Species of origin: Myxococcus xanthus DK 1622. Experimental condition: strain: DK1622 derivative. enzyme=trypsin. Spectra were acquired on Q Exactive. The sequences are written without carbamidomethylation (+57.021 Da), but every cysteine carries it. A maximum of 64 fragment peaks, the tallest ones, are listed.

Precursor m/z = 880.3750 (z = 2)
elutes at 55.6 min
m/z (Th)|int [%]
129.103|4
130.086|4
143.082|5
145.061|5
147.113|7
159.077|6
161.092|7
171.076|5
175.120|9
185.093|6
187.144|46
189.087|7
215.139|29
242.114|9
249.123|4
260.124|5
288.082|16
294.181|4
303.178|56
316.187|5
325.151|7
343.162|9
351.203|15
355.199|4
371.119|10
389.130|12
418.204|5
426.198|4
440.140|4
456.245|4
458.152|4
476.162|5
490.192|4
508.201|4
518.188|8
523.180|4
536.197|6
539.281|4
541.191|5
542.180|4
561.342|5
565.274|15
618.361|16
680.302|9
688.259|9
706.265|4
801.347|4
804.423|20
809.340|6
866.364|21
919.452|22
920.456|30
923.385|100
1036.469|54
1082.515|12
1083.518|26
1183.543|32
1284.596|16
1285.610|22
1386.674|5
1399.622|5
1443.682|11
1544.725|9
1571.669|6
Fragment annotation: y1 (175.12), y2 (303.18), y3 (418.20), y4 (565.27), y5 (680.30), y6 (809.34), y7 (866.36), y8 (923.39), y9 (1036.47), y10 (1183.54), y11 (1284.60), y12 (1399.62), y14 (1571.67), b2 (189.09), b5 (476.16), b2-H2O (171.08), b5-H2O (458.15), b7-H2O (706.27), a2 (161.09), internal TF (249.12), internal N[Deamidated]GD (288.08), internal TN[Deamidated]GD (389.13), y11 iso1 (1285.61)
Ranking:
- STN[Deamidated]GDTFLGGEDFDQR	secure
PTMs: deamidation on N3
Molecular formula: C73H106N20O31
Calculated mass: 1758.7333 Da
Cleavages seen: 13 of 15
Order not fixed by the main ion series: S1-T2, N3-G4